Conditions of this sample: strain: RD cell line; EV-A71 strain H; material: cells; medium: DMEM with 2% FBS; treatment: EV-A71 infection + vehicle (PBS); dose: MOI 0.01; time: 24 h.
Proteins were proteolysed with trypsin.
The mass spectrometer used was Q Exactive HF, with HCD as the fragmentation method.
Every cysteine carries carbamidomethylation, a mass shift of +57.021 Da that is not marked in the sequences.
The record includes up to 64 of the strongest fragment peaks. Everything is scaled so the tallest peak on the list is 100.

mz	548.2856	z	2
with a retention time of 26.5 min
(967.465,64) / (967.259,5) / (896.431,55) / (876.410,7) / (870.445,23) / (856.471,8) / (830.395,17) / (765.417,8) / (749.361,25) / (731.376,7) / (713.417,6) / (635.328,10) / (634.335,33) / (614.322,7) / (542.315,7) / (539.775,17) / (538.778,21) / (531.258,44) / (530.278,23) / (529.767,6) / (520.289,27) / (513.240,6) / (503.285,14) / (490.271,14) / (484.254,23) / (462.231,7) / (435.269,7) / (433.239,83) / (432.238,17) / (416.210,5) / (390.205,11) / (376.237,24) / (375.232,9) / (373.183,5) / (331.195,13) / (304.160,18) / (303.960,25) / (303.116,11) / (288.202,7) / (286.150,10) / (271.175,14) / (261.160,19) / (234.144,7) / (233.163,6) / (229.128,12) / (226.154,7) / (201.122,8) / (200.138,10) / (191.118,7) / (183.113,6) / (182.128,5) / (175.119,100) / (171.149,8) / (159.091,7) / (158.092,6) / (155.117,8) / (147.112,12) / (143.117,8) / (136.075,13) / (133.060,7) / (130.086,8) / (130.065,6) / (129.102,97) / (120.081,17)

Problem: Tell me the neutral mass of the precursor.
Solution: 1094.557 Da; that is (m/z − 1.00728) times 2.

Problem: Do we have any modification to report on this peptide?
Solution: No reportable modification.

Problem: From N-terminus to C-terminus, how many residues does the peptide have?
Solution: Peptide length = 9 residues.

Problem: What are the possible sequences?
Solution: {"KAFDMISQR": "99%"}

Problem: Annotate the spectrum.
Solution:
- 120.081: immonium F
- 158.092: y_1-NH3
- 175.119: y_1
- 182.128: b_2-H2O
- 183.113: b_2-NH3
- 200.138: b_2
- 286.150: y_2-NH3
- 373.183: y_3-NH3
- 390.205: y_3
- 462.231: b_4
- 503.285: y_4
- 539.775: parent-NH3^2
- 634.335: y_5
- 749.361: y_6
- 896.431: y_7
- 967.465: y_8

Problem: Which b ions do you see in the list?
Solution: b2 and b4.

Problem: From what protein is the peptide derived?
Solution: PDZ domain-containing protein GIPC1 (GIPC1, O14908), residues 216 to 224.

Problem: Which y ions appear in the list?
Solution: y1, y3, y4, y5, y6, y7 and y8.

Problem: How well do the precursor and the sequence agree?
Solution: That is an error of +2.2 ppm, since the calculated m/z is 548.2844.